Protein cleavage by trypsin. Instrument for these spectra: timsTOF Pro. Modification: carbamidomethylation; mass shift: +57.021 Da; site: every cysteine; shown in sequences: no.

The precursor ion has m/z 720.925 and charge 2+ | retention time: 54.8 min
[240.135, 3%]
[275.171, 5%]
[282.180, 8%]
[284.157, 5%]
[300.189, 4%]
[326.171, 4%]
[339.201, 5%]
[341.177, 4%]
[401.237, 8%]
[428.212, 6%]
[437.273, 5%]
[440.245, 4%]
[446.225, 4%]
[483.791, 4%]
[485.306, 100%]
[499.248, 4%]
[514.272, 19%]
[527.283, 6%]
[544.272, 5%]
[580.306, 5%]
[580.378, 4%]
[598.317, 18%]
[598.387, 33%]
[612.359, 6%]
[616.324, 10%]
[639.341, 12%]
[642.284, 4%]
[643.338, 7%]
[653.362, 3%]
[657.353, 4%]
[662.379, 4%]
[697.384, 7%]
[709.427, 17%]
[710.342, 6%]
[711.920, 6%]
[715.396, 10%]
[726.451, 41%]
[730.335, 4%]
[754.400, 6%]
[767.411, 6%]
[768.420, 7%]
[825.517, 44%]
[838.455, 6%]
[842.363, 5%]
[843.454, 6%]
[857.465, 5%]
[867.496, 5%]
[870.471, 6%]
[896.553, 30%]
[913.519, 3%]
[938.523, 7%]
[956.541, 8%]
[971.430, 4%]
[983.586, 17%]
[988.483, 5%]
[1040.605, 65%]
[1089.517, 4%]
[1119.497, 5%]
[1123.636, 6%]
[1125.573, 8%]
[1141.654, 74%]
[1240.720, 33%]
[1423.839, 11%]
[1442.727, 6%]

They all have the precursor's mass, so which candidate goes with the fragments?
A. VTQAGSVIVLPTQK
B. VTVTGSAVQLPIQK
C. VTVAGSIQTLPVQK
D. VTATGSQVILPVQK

Selected: B, VTVTGSAVQLPIQK.

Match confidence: high, 99%
Peak annotations: 485.306 y(4); 1141.654 y(11); 1040.605 y(10); 825.517 y(7); 726.451 y(6); 1240.720 y(12); 598.387 y(5); 896.553 y(8); 598.317 b(7)-H2O; 983.586 y(9); 709.427 y(6)-NH3; 616.324 b(7); 715.396 b(8); 956.541 b(10); 282.180 b(3)-H2O; 401.237 b(4); 697.384 b(8)-H2O; 938.523 b(10)-H2O; 527.283 b(6)-H2O; 843.454 b(9); 711.920 precursor-H2O^2; 1123.636 y(11)-H2O; 275.171 y(2); 339.201 int QLP; 300.189 b(3); 440.245 b(5)-H2O; 662.379 y(13)-H2O^2